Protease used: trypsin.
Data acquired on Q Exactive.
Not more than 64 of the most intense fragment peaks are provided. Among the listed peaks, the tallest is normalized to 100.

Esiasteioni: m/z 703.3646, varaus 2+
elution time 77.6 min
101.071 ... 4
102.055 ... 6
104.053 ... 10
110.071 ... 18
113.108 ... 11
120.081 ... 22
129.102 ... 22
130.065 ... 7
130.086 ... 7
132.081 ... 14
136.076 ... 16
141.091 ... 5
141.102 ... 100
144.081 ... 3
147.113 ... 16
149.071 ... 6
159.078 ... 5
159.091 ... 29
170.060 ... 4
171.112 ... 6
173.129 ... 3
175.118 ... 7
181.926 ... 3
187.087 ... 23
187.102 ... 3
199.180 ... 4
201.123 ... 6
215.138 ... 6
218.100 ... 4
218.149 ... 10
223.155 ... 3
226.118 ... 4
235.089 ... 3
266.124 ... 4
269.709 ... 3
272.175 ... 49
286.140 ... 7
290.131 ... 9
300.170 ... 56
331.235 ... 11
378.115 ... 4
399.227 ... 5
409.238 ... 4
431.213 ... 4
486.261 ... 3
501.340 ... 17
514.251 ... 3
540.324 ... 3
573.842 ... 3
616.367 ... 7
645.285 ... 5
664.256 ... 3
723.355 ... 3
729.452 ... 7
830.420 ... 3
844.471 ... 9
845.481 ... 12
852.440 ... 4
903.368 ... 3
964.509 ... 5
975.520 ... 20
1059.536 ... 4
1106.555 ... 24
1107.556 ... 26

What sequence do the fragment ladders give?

The precursor has m/z 703.3646 and charge 2+, which gives a neutral mass of 1404.715 Da.

y series, C-terminal residue first, counted from water plus a proton (19.018):
y1 147.113: +128.095 = K
y2 218.149: +71.036 = A
y3 331.235: +113.086 = L/I
y5 501.340: +170.105 = possibly A + V, or G + L/I
y6 616.367: +115.027 = D
y7 729.452: +113.085 = L/I
y8 844.471: +115.019 = D
y9 975.520: +131.049 = M
y10 1106.555: +131.035 = M
What remains between the final y ion and the whole peptide (MH+)? 299.17 = possibly L/I + W

The b-ion series, read from the N-terminus, with a start of 1.007 (one proton):
b2 300.170: +299.163 = possibly L/I + W
b3 431.213: +131.043 = M

What the steps support is <gap 299.163>MMDLD<gap 170.105>LAK; they leave the rest open. L = Leu or Ile.

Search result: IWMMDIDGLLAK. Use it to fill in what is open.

299.163 Da is IW, whose residues add up to 299.163.
170.105 Da is GL, whose residues add up to 170.106.
Whole peptide: calculated 1404.715 Da, measured 1404.715.

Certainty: very high, 99%
Labelled peaks:
immonium M: 104.05
y(1)-H2O: 129.10
y(1)-NH3: 130.09
y(1): 147.11
immonium W: 159.09
y(2)-NH3: 201.12
y(2): 218.15
a(2): 272.18
int. IDG: 286.14
b(2): 300.17
y(3): 331.24
int. MMD: 378.12
int. IDGL: 399.23
b(3): 431.21
y(5): 501.34
y(6): 616.37
y(7): 729.45
y(8): 844.47
y(9): 975.52
y(10): 1106.56
y(10) isotope: 1107.56